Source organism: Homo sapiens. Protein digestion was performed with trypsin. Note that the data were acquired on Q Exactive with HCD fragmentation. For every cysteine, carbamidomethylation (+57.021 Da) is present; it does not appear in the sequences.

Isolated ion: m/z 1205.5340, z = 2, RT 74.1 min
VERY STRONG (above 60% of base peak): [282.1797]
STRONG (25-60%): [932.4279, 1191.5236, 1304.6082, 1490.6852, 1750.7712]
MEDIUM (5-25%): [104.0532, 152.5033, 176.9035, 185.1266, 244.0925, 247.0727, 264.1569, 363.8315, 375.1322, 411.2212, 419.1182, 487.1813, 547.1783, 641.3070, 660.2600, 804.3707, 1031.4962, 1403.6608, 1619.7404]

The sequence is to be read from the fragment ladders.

Precursor record: m/z 1205.5340 | charge 2+ | neutral mass 2409.053 Da.

y series, reading in from the C-terminus, initial value water plus a proton (19.018):
y1 185.1266: +166.1088 = R(+10.01)
y2 282.1797: +97.0531 = P
y3 411.2212: +129.0415 = E
y5 641.3070: +230.0858 = a gap that fits E + T (order open)
y6 804.3707: +163.0637 = Y
y7 932.4279: +128.0572 = Q
y8 1031.4962: +99.0683 = V
y9 1191.5236: +160.0274 = C(+57.02)
y10 1304.6082: +113.0846 = L/I
y11 1403.6608: +99.0526 = V
y13 1619.7404: +216.0796 = a gap that fits D + T, or E + S (order open)
y14 1750.7712: +131.0308 = M
Last y -> MH+ (whole peptide): 659.29 = a gap, left open

b-ion ladder, read starting at the N-terminus, from a single proton (1.007):
b? 419.1182: +418.1109 = a gap, left open
b? 547.1783: +128.0601 = Q
b? 660.2600: +113.0817 = L/I

So far the sequence reads [418.1109 Da]QLM[216.0796 Da]VLCVQY[230.0858 Da]EPR[Label:13C(6)15N(4)], with masses in place of the unread parts. L = Leu or Ile.

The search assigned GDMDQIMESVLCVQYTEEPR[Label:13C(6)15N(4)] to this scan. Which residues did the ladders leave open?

418.1109 Da is GDMD, whose residues add up to 418.116.
216.0796 Da is ES, whose residues add up to 216.075.
230.0858 Da is TE, whose residues add up to 230.090.
The peptide's calculated mass is 2409.053 Da.

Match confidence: almost certain
Annotated peaks: 104.05 = imm M | 185.13 = y1 | 244.09 = internal-DQ | 247.07 = internal-DM | 282.18 = y2 | 375.13 = internal-MDQ | 411.22 = y3 | 419.12 = b4 | 547.18 = b5 | 641.31 = y5 | 660.26 = b6 | 804.37 = y6 | 932.43 = y7 | 1031.50 = y8 | 1191.52 = y9 | 1304.61 = y10 | 1403.66 = y11 | 1619.74 = y13 | 1750.77 = y14